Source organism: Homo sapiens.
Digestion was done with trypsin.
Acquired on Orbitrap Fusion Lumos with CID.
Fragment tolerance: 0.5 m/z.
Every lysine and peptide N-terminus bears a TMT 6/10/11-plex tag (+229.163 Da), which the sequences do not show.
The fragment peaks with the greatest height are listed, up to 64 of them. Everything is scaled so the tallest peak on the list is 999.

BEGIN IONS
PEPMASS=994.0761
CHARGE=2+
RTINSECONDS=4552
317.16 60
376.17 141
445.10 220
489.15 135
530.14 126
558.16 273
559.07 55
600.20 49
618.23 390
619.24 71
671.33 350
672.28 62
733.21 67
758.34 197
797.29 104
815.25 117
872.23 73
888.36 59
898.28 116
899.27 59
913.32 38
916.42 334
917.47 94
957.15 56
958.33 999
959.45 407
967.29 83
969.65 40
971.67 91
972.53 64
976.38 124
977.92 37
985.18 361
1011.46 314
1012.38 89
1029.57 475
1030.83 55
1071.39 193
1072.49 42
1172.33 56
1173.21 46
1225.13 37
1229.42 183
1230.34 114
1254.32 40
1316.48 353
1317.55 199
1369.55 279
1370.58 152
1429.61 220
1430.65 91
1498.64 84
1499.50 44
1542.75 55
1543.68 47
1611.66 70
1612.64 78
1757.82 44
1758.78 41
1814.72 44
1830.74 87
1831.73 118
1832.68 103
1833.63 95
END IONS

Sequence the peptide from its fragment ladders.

Neutral precursor mass: 1986.138 Da, from m/z 994.0761 at charge 2+.

y series (read from the C-terminus; start 19.018, water plus a proton):
y1 376.17: +357.15 = K(+229.16)
y2 489.15: +112.98 = L/I
y3 618.23: +129.08 = E
y4 733.21: +114.98 = D
y6 958.33: +225.12 = a gap, perhaps P + Q
y7 1071.39: +113.06 = L/I
y9 1229.42: +158.03 = a gap, perhaps A + S, or G + T
y10 1316.48: +87.06 = S
y11 1429.61: +113.13 = L/I
y12 1542.75: +113.14 = L/I
Beyond the last y ion, up to the whole peptide (MH+): 444.39 = a gap, perhaps N + T, or Q + S, after taking off the terminal +229.16

From a start of one proton (1.007), the b ions read from the N-terminal end:
b1 317.16: +316.15 = S with the terminal +229.16
b2 445.10: +127.94 = Q
b3 558.16: +113.06 = L/I
b4 671.33: +113.17 = L/I
b5 758.34: +87.01 = S
b6 815.25: +56.91 = G
b7 916.42: +101.17 = T
b8 1029.57: +113.15 = L/I
b? 1369.55: +339.98 = an unread stretch
b? 1498.64: +129.09 = E
b? 1611.66: +113.02 = L/I
Spacing between the final b ion and MH+ minus water: 357.47 = K(+229.16)

What the steps support is SQLLSGTL<225.12>DELK; they leave the rest open. Mass does not tell L from I, so L stands for either.

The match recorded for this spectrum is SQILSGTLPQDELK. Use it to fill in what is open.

Gap 225.12 -> PQ (225.111)
Its calculated mass is 1986.140 Da, and the precursor gives 1986.138.

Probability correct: 99%
Fragment matches: y6 958.33; b8 1029.57; y6 13C 959.45; y3 618.23; precursor-H2O 2+ 985.18; y10 1316.48; b4 671.33; b7 916.42; b8-H2O 1011.46; b11 1369.55; b3 558.16; b2 445.10; y11 1429.61; y10 13C 1317.55; b5 758.34; y7 1071.39; y9 1229.42; b11 13C 1370.58; y1 376.17; y2 489.15; a3 530.14; b6 815.25; b7-H2O 898.28; y9 13C 1230.34; b6-H2O 797.29; b7 13C 917.47; y11 13C 1430.65; b12 1498.64; b13 13C 1612.64; y3 13C 619.24; b13 1611.66; y4 733.21; b4 13C 672.28; b1 317.16; a7 888.36; y12 1542.75; b3 13C 559.07; y3-H2O 600.20; y12 13C 1543.68; b12 13C 1499.50; y7 13C 1072.49